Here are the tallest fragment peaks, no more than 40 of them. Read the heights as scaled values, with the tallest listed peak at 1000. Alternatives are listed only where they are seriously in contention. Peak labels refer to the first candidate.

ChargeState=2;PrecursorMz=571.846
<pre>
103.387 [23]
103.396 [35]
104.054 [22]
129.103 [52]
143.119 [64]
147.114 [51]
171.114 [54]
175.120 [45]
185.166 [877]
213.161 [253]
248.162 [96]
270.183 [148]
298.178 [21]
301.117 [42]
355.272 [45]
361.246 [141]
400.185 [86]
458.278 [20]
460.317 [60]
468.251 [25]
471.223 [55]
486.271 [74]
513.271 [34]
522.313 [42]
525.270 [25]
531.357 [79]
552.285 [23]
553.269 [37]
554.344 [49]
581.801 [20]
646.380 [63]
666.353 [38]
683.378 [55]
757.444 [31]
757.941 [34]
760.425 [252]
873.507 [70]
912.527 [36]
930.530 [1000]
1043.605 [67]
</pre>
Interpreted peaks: y1 +K at 147.114, y2 +T at 248.162, y3 +I at 361.246, y4 +V at 460.317, y5 +A at 531.357, y6 +D at 646.380, y7 +N at 760.425, y8 +L at 873.507, y9 +G at 930.530, y10 +I at 1043.605, y10++ at 522.313, b2 +VI at 213.161, b3 +G at 270.183, b7 at 683.378, y1-H2O at 129.103, y9-H2O at 912.527, b7-NH3 at 666.353, a2 at 185.166, internal IG-CO at 143.119, internal IG at 171.114, internal NDA at 301.117, internal GLND at 400.185
Match: VIGLNDAVITK
Est. probability: 99%
Alternatives: n/a
PTMs: none
Formula: C51H91N13O16
Monoisotopic mass: 1141.6707 Da
Explained intensity: 85%
Bond coverage: 10 of 10
Protein: NAD kinase (nadK, A0A1M6I6C7)
Protein positions: 138-148

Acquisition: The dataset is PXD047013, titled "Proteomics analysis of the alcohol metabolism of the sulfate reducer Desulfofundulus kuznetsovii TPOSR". The sample was prepared from Desulfofundulus sp. TPOSR. Peptides were produced with trypsin as the protease. The measurements used Orbitrap Exploris 480 as the mass spectrometer and HCD for fragmentation.